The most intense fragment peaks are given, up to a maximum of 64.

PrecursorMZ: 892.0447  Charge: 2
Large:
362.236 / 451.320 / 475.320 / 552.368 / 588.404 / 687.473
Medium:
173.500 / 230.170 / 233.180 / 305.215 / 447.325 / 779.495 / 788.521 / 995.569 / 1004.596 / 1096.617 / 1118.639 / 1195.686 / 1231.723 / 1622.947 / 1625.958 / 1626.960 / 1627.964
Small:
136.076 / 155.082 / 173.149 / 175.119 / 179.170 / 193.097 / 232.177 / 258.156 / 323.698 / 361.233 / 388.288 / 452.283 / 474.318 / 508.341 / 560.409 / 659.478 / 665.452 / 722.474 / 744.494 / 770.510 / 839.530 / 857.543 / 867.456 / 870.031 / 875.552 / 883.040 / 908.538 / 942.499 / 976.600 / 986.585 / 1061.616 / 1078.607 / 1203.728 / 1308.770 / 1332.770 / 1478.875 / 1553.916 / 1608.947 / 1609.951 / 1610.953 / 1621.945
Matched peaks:
451.320 y1
552.368 y2
665.452 y3
722.474 y4
779.495 y5
908.538 y6
995.569 y7
1096.617 y8
1195.686 y9
1308.770 y10
362.236 b1
475.320 b2
588.404 b3
687.473 b4
788.521 b5
875.552 b6
1004.596 b7
1061.616 b8
1118.639 b9
1231.723 b10
1332.770 b11
1078.607 y8-H2O
770.510 b5-H2O
857.543 b6-H2O
986.585 b7-H2O
447.325 a2
560.409 a3
659.478 a4
976.600 a7
1203.728 a10
883.040 precursor-H2O²⁺
305.215 cleaved tag
First choice: (+304.21)-GILVTSEGGITK(+304.21) (99%)
Theoretical neutral mass: 1782.0748 Da
Intensity explained: 76%
Taxon: Rattus norvegicus
Neutral mass: 1782.075 Da
Order taken from the database: none

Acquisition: The sample is from Rattus norvegicus. Experimental condition: material: whole brain. Proteins were cut into peptides with trypsin. Which instrument and fragmentation? Orbitrap Fusion and HCD.